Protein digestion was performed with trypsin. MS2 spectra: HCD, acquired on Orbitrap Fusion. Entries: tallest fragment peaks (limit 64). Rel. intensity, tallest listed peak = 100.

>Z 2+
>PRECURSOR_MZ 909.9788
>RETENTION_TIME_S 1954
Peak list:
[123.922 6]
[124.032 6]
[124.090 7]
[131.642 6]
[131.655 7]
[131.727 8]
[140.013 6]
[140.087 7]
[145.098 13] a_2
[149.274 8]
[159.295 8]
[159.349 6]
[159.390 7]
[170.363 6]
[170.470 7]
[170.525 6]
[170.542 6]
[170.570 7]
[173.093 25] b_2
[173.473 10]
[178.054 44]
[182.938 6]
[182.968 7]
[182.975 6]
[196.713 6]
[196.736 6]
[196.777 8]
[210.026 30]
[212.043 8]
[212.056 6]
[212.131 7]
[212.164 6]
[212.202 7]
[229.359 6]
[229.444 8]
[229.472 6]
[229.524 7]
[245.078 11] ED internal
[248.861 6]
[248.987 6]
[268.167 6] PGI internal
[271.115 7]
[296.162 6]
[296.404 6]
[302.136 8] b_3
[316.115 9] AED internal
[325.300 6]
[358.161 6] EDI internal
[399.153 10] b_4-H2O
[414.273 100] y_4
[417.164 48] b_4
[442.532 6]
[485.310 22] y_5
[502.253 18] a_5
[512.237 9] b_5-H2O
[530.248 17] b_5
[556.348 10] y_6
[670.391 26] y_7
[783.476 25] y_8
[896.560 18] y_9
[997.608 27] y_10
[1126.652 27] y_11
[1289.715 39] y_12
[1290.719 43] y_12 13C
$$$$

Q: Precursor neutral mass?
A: A neutral mass of 1817.943 Da follows from (m/z − 1.00728) × 2.

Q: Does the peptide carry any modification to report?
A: No, none to report.

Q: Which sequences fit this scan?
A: TAEDIYETLINAAPGIK (99%)

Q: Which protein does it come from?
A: Adenosine specific kinase (KsCSTR_03790, Q1PXU4, Kuenenia stuttgartiensis), residues 27 to 43 (not unique: other genes encoding it, 1).

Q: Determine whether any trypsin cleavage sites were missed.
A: There are none.

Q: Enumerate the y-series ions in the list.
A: y4, y5, y6, y7, y8, y9, y10, y11 and y12.